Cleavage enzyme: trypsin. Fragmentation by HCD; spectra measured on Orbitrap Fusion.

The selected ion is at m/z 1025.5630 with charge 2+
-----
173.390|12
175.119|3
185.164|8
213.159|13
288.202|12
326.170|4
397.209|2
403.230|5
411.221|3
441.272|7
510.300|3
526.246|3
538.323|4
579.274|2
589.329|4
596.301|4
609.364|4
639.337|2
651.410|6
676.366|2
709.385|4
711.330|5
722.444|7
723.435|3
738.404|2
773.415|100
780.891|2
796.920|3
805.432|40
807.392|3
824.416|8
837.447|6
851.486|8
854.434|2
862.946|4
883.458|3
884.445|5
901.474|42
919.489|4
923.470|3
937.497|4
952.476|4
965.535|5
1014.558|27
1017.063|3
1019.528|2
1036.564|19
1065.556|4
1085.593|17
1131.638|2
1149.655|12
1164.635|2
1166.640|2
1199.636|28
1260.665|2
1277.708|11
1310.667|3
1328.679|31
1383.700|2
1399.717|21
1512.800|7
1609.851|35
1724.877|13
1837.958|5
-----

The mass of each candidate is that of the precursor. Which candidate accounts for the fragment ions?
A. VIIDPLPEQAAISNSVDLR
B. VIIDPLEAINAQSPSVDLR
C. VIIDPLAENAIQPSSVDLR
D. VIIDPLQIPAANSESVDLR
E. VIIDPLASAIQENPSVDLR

C, VIIDPLAENAIQPSSVDLR. Matching b and y ions: 16 for A, 22 for B, 29 for C, 16 for D and 18 for E.

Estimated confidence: 99%
Assignments:
y1: 175.119
a2: 185.164
b2: 213.159
y2: 288.202
int(IDP): 326.170
int(DPLA): 397.209
y3: 403.230
int(PLAE): 411.221
b4: 441.272
b5: 538.323
y5: 589.329
int(PLAENA): 596.301
b6: 651.410
y6: 676.366
b7: 722.444
y7: 773.415
y15-NH3++: 796.920
y15++: 805.432
b8: 851.486
y16-NH3++: 854.434
y16++: 862.946
y8-H2O: 883.458
y8-NH3: 884.445
y8: 901.474
y17++: 919.489
b9: 965.535
y9: 1014.558
b10: 1036.564
y10: 1085.593
b11-H2O: 1131.638
b11: 1149.655
y11: 1199.636
b12: 1277.708
y12-H2O: 1310.667
y12: 1328.679
y13: 1399.717
y14: 1512.800
y15: 1609.851
y16: 1724.877
y17: 1837.958